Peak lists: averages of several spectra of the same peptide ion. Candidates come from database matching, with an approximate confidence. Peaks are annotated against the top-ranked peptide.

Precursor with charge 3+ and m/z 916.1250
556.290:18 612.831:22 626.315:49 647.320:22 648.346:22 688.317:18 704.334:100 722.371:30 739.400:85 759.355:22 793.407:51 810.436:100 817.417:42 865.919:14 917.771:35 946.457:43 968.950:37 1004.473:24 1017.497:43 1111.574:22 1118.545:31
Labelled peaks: 647.320 (y5), 704.334 (y6 +G), 817.417 (y7 +L), 946.457 (y8 +E), 1017.497 (y9 +A), 1118.545 (y10 +T), 968.950 (y18++), 1004.473 (y19++ +A), 626.315 (b6), 739.400 (b7 +I), 810.436 (b8 +A), 1111.574 (b11 +PGF), 722.371 (b7-NH3), 793.407 (b8-NH3)
Possible identities:
#1 NINVNAIAPGFIASDMTAELGEELEK, probability 0.90
Modifications: none
Calculated mass: 2745.3531 Da
Residues whose order the peaks leave open: N1-A6, P9-F11, I12-M16, E22-K26

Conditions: Sample: Zea mays. The fragments were produced by CID.